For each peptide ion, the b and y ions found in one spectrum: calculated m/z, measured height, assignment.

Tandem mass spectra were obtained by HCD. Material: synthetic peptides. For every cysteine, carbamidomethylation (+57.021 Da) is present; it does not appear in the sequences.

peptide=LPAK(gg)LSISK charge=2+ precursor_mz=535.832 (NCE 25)
[
147.113=4 "y1"
211.144=5 "b2"
234.145=7 "y2"
282.181=2 "b3"
347.229=1 "y3"
430.764=4 "y7²⁺"
434.261=4 "y4"
479.290=100 "y8²⁺"
524.319=4 "b4"
547.345=6 "y5"
637.403=3 "b5"
724.435=3 "b6"
789.483=4 "y6"
837.519=5 "b7"
860.520=15 "y7"
924.551=3 "b8"
957.573=10 "y8"
]

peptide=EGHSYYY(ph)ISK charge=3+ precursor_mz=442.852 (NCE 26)
[
147.113=21 "y1"
174.118=5 "y3²⁺"
234.145=53 "y2"
324.130=1 "b3"
347.229=35 "y3"
377.165=10 "y5²⁺"
411.162=3 "b4"
574.226=6 "b5"
590.259=100 "y4"
599.252=4 "y9²⁺"
753.322=16 "y5"
980.319=3 "b7"
]

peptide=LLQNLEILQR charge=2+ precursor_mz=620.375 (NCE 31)
[
175.119=18 "y1"
227.175=25 "b2"
303.178=19 "y2"
355.234=13 "b3"
386.240=1 "y6²⁺"
416.262=36 "y3"
469.277=8 "b4"
507.291=6 "y8²⁺"
529.346=43 "y4"
563.833=2 "y9²⁺"
582.361=6 "b5"
658.388=77 "y5"
711.404=3 "b6"
771.472=38 "y6"
885.515=100 "y7"
1013.574=78 "y8"
1126.658=7 "y9"
]

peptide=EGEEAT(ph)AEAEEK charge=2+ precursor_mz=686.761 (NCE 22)
[
147.113=24 "y1"
187.071=8 "b2"
276.155=55 "y2"
316.114=27 "b3"
405.198=33 "y3"
445.157=27 "b4"
476.235=73 "y4"
516.194=19 "b5"
529.208=15 "y9²⁺"
593.729=24 "y10²⁺"
605.278=80 "y5"
622.240=15 "y11²⁺"
676.315=44 "y6"
768.245=10 "b7"
857.329=100 "y7"
897.287=13 "b8"
928.366=82 "y8"
1057.409=26 "y9"
1097.367=15 "b10"
]

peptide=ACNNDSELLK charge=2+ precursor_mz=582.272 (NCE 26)
[
147.113=19 "y1"
232.075=52 "b2"
260.197=12 "y2"
346.118=4 "b3"
373.281=7 "y3"
460.161=2 "b4"
466.738=2 "y8²⁺"
502.324=3 "y4"
546.753=45 "y9²⁺"
575.188=3 "b5"
589.356=13 "y5"
704.383=13 "y6"
818.425=22 "y7"
904.346=2 "b8"
932.468=100 "y8"
1017.431=2 "b9"
1092.499=2 "y9"
]

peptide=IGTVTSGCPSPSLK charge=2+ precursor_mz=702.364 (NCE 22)
[
147.113=12 "y1"
171.113=7 "b2"
260.197=5 "y2"
272.160=31 "b3"
347.229=3 "y3"
371.229=32 "b4"
444.282=35 "y4"
472.277=16 "b5"
517.253=12 "y10²⁺"
531.314=6 "y5"
559.309=9 "b6"
566.787=16 "y11²⁺"
616.330=5 "b7"
617.311=24 "y12²⁺"
628.366=64 "y6"
645.822=18 "y13²⁺"
776.361=13 "b8"
788.397=19 "y7"
845.419=50 "y8"
932.451=64 "y9"
960.445=9 "b10"
1033.498=100 "y10"
1132.567=13 "y11"
1144.530=2 "b12"
1233.614=2 "y12"
1257.614=4 "b13"
1290.636=5 "y13"
]

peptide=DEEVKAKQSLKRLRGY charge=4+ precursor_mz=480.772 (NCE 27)
[
182.081=17 "y1"
245.077=26 "b2"
374.119=5 "b3"
374.224=2 "y9³⁺"
416.923=2 "y10³⁺"
440.602=3 "y11³⁺"
483.300=16 "y12³⁺"
496.804=10 "y8²⁺"
516.323=36 "y13³⁺"
559.337=100 "y14³⁺"
560.833=14 "y9²⁺"
561.328=9 "b14³⁺"
580.336=3 "b15³⁺"
602.351=16 "y15³⁺"
624.880=3 "y10²⁺"
660.399=9 "y11²⁺"
724.446=5 "y12²⁺"
]

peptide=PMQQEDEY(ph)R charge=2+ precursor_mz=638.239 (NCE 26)
[
175.119=31 "y1"
229.101=96 "b2"
357.159=100 "b3"
418.149=57 "y2"
485.218=40 "b4"
524.193=58 "y7²⁺"
547.191=47 "y3"
589.713=69 "y8²⁺"
614.260=36 "b5"
662.218=95 "y4"
729.287=15 "b6"
791.261=71 "y5"
858.330=11 "b7"
919.319=45 "y6"
1047.378=48 "y7"
1178.418=80 "y8"
]

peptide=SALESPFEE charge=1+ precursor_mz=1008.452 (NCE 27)
[
159.076=1 "b2"
272.160=5 "b3"
277.103=5 "y2"
401.203=4 "b4"
424.171=6 "y3"
488.235=7 "b5"
521.224=100 "y4"
585.288=3 "b6"
608.256=34 "y5"
732.356=6 "b7"
737.299=2 "y6"
850.383=4 "y7"
861.399=8 "b8"
]

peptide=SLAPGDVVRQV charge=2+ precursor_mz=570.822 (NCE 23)
[
201.123=17 "b2"
272.160=14 "b3"
402.246=2 "y3"
435.246=100 "y8²⁺"
470.764=35 "y9²⁺"
501.314=3 "y4"
600.383=2 "y5"
715.410=1 "y6"
772.431=3 "y7"
869.484=32 "y8"
940.521=6 "y9"
]

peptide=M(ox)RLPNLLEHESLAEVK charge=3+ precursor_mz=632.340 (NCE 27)
[
147.113=27 "y1"
246.181=64 "y2"
371.207=18 "b6²⁺"
456.743=36 "y8²⁺"
521.264=9 "y9²⁺"
560.800=18 "b9²⁺"
625.322=27 "b10²⁺"
628.324=18 "b5"
646.377=18 "y6"
668.838=18 "b11²⁺"
725.380=18 "b12²⁺"
741.408=27 "b6"
760.898=36 "b13²⁺"
775.420=27 "y7"
825.419=100 "b14²⁺"
854.492=9 "b7"
874.954=18 "b15²⁺"
912.479=18 "y8"
983.534=18 "b8"
1041.521=18 "y9"
]

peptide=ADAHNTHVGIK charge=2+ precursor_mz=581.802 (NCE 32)
[
147.113=42 "y1"
187.071=13 "b2"
317.218=53 "y3"
374.162=20 "b7²⁺"
395.167=20 "b4"
416.287=17 "y4"
423.696=13 "b8²⁺"
452.207=72 "b9²⁺"
453.251=70 "y8²⁺"
488.770=100 "y9²⁺"
508.749=19 "b10²⁺"
509.210=12 "b5"
546.283=14 "y10²⁺"
610.258=10 "b6"
654.393=22 "y6"
747.317=19 "b7"
768.436=78 "y7"
846.385=19 "b8"
903.407=21 "b9"
1016.491=18 "b10"
]

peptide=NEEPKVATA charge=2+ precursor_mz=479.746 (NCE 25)
[
191.103=21 "y2"
244.093=64 "b2"
262.140=2 "y3"
293.682=5 "y6²⁺"
373.135=33 "b3"
384.698=1 "b7²⁺"
422.724=2 "y8²⁺"
435.222=6 "b8²⁺"
489.303=4 "y5"
586.356=100 "y6"
715.398=49 "y7"
768.389=18 "b7"
844.441=3 "y8"
869.436=7 "b8"
]